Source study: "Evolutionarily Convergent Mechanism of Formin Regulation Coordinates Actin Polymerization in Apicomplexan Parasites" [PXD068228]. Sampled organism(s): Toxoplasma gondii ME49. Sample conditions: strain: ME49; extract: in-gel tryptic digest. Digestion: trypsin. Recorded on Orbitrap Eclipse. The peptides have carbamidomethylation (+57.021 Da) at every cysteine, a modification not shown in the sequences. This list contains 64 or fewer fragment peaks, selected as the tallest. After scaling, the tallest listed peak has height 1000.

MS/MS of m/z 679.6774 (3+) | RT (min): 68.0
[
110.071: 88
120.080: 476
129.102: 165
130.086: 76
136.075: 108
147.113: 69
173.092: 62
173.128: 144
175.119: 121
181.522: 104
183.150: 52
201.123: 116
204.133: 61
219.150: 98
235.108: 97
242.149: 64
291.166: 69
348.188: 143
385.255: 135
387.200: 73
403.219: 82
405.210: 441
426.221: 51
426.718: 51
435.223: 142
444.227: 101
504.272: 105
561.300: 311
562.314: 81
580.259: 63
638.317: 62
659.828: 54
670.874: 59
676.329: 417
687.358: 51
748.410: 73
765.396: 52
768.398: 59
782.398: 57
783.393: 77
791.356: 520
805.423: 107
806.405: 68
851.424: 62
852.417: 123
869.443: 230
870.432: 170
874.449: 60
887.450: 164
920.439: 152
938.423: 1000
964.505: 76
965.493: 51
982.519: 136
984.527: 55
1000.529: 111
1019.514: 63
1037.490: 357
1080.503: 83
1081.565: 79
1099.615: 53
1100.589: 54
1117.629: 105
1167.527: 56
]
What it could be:
1) QKELTAESLVFDDGVGGSGK, 99%
Mods: none; Molecular formula: C87H141N23O33; Error: +2.0 ppm; Intensity explained: 68%; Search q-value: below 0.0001; Source protein: AMP-binding enzyme domain-containing protein (TGME49_310150, A0A125YU48); Protein positions: 635-654; Organism: Toxoplasma gondii; Observed mass: 2036.010 Da; Order not shown by the fragments: Q1-S8
What each peak is: 147.113 y1, 204.133 y2, 291.166 y3, 348.188 y4, 405.210 y5, 504.272 y6, 561.300 y7, 676.329 y8, 791.356 y9, 938.423 y10, 1037.490 y11, 887.450 b8, 444.227 b8(2+), 1000.529 b9, 1099.615 b10, 129.102 y1-H2O, 130.086 y1-NH3, 387.200 y5-H2O, 120.080 b2-H2O(2+), 782.398 b7-H2O, 783.393 b7-NH3, 869.443 b8-H2O, 870.432 b8-NH3, 435.223 b8-H2O(2+), 982.519 b9-H2O, 173.092 internal TA, 173.128 internal SL-CO, 201.123 internal SL